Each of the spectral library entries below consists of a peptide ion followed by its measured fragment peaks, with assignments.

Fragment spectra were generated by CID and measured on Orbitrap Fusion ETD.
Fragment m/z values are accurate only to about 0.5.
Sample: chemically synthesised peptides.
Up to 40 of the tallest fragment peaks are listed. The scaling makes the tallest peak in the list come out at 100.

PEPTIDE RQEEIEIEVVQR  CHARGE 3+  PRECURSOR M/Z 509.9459
175.1 11 (y(1))
244.1 22
251.2 8 (y(4)^2+)
303.2 32 (y(2))
306.8 8 (y(5)-H2O^2+)
315.8 12 (y(5)^2+)
357.2 9
372.3 23 (y(6)^2+)
393.3 23 (b(6)^2+)
402.3 80 (y(3))
403.3 11 (y(3) M+1)
429.9 24
434.7 15
435.8 27
440.9 13 (b(7)-H2O^2+)
443.8 35
449.9 78 (b(7)^2+)
457.9 11
492.1 28
498.2 17
500.6 40
501.3 100 (y(4))
502.3 15 (y(4) M+1)
563.8 74 (b(9)^2+)
564.5 39
613.5 37 (b(10)^2+)
630.4 75 (y(5))
631.4 16 (y(5) M+1)
644.4 10
650.5 8
656.3 8 (b(5))
657.5 9
662.3 25
677.5 25 (b(11)^2+ or y(11)-H2O^2+)
775.4 37
776.5 11
785.4 41 (b(6))
786.4 14 (b(6) M+1)
898.5 19 (b(7))
1027.5 15 (b(8))
Confidence: 0.99

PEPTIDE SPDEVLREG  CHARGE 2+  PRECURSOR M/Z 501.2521
185.1 13 (b(2))
187.1 13 (y(2)-H2O)
213.1 11
245.1 13
300.1 18 (b(3))
361.3 45 (y(3))
399.3 24
411.2 13 (b(4)-H2O)
420.6 10
426.5 10
429.2 41 (b(4))
444.2 10
444.9 10
457.9 74 (y(8)^2+)
463.9 54 (b(8)^2+)
465.5 13
473.5 11
474.3 90 (y(4))
475.3 13 (y(4) M+1)
483.3 37
484.2 13
489.8 15
491.7 21
492.4 100 (precursor-H2O^2+)
493.4 11
494.9 10
517.3 9
528.3 29 (b(5))
573.3 64 (y(5))
574.3 15 (y(5) M+1)
610.3 13
611.3 9
613.3 9 (a(6))
630.9 20
641.3 19 (b(6))
687.6 9
702.4 34 (y(6))
797.4 26 (b(7))
817.4 50 (y(7))
818.4 12 (y(7) M+1)
Confidence: 0.99

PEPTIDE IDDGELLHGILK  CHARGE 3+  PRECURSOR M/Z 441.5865
183.1 6
201.1 5
229.2 10 (b(2))
283.1 2
284.2 2
310.2 2
311.1 3
328.2 1
344.2 2 (b(3))
353.2 3
356.2 1
385.1 2
397.4 4 (y(7)^2+)
413.2 3
414.2 2
419.6 2
420.4 2
422.3 2
423.2 6
424.2 6
427.5 2
429.7 5
430.3 4 (y(4))
432.6 6
433.4 2
435.6 3
490.5 15 (y(9)^2+)
506.9 2
539.0 3
548.1 100 (y(10)^2+)
553.8 7
554.5 5
567.4 3 (y(5))
596.5 12 (y(11)-H2O^2+)
597.5 2
605.3 58 (y(11)^2+)
605.9 56
609.5 2
610.5 2
680.5 2
Confidence: 0.99